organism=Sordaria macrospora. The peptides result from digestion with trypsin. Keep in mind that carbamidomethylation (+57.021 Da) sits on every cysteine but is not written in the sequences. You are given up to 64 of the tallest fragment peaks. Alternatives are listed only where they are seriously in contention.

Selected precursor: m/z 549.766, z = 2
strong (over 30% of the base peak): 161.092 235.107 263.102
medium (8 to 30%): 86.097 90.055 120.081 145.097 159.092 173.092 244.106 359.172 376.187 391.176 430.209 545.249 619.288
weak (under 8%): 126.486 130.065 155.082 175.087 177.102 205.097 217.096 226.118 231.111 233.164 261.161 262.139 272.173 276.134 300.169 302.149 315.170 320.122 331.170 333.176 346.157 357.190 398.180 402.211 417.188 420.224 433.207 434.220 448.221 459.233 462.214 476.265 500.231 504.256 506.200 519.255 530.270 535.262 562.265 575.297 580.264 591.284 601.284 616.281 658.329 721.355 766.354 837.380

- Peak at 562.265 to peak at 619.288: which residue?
  The interval measures 57.023 and matches glycine (G), residue mass 57.021.

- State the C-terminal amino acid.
  A, that is, alanine.

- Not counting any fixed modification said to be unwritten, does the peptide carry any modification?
  No.

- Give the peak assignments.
  86.097: L/I immonium | 90.055: y1 | 120.081: F immonium | 145.097: AT-CO internal | 155.082: AT-H2O internal | 159.092: W immonium | 161.092: y2 | 173.092: AT internal | 177.102: GF-CO internal | 205.097: GF internal | 233.164: FL-CO internal | 235.107: a2 | 244.106: WG internal | 261.161: FL internal | 262.139: y3 | 263.102: b2 | 272.173: LW-CO internal | 276.134: GFA internal | 300.169: LW internal | 315.170: y4-H2O | 333.176: y4 | 357.190: LWG internal | 376.187: b3 | 391.176: WGF internal | 462.214: WGFA internal | 504.256: FLWG internal | 519.255: y6-H2O | 562.265: b4 | 619.288: b5 | 766.354: b6

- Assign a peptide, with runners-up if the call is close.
  #1 DFLWGFATAA - confident

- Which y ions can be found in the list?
  y1, y2, y3 and y4.

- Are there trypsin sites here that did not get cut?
  The peptide contains none.

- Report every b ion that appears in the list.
  b2, b3, b4, b5 and b6.

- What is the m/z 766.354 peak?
  m/z 766.354 is labelled b6, which refers to the first 6 residues (DFLWGF), charge 1+.